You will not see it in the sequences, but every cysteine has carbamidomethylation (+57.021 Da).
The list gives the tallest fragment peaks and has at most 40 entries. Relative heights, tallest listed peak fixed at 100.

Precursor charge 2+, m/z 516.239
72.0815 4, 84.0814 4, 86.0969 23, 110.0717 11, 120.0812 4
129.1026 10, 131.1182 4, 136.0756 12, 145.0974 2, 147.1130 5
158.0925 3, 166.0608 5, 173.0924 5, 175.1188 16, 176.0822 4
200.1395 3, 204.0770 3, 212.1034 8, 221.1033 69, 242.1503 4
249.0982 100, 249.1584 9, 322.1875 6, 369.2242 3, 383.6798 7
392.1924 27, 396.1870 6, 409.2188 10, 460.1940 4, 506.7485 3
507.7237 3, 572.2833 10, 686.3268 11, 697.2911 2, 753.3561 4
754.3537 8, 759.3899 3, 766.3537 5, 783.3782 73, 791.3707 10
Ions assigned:
mz,ion
110.0717,imm. H
120.0812,imm. F
136.0756,imm. Y
158.0925,y1-NH3
175.1188,y1
212.1034,int(PN)
221.1033,a2
249.0982,b2
322.1875,y2
383.6798,y6-NH3^2
392.1924,y6^2
409.2188,y3
460.1940,b4
507.7237,precursor-NH3^2
572.2833,y4
686.3268,y5
766.3537,y6-NH3
783.3782,y6
Assignment: [Gln->pyro-Glu]-QHPNYSFR (prob. 0.99)
Molecular formula: C47H62N14O13
Calculated monoisotopic mass: 1030.4621 Da
Explained intensity: 76%
Bonds covered: 6 of 7
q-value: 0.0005
Organism: Psylliodes chrysocephalus
Stretches of unproven order: Q1-H2

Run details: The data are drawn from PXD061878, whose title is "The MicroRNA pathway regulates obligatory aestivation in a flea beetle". The sample was obtained from Psylliodes chrysocephalus. Sample conditions: material: whole body, adult females (pool of 4). Proteolysis was carried out with trypsin. Fragmentation: HCD; instrument: Q Exactive.